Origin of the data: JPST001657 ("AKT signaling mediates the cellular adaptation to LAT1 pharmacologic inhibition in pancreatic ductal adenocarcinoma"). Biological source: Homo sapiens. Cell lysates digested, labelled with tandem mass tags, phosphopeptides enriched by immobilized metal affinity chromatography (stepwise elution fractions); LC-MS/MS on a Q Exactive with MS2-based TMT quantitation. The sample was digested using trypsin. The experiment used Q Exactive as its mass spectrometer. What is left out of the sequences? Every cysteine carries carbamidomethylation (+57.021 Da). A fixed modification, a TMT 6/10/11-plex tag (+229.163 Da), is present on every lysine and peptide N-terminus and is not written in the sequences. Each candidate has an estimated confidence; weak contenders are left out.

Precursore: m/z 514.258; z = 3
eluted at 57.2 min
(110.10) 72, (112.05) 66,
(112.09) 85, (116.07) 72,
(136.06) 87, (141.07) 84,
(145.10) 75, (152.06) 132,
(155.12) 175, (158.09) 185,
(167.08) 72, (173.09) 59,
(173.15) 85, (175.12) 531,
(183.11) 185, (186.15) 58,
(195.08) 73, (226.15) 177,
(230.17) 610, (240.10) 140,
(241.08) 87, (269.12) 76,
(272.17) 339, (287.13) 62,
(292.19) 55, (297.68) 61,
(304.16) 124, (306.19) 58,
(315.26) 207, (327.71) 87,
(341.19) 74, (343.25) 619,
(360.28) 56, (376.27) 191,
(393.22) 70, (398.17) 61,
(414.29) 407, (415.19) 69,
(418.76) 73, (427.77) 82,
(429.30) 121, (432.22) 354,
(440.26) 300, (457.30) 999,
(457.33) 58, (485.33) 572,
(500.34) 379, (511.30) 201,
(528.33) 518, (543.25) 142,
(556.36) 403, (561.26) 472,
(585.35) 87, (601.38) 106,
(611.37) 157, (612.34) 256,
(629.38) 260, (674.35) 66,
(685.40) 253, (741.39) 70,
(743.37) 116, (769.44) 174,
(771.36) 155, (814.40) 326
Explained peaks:
175.12 y1 +R
304.16 y2 +E
432.22 y3 +Q
561.26 y4 +E
674.35 y5 +L
343.25 b1 +L
457.30 b2 +N
528.33 b3 +A
629.38 b4 +T
158.09 y1-NH3
287.13 y2-NH3
415.19 y3-NH3
543.25 y4-H2O
743.37 y6-H3PO4
814.40 y7-H3PO4
611.37 b4-H2O
769.44 b6-H3PO4
315.26 a1
429.30 a2
500.34 a3
601.38 a4
145.10 int AT-CO
173.09 int AT
112.09 Imm-R-NH3
230.17 intact tag
Rank 1: LNATAS(+79.97)LEQER, 99%
Molecular formula: C58[13C]4H107N17[15N]O25P
Calculated mass: 1539.7497 Da
Intensity explained: 55%
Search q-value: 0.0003
From protein: Wolframin (WFS1, O76024)
Species: Homo sapiens
Measured neutral mass: 1539.752 Da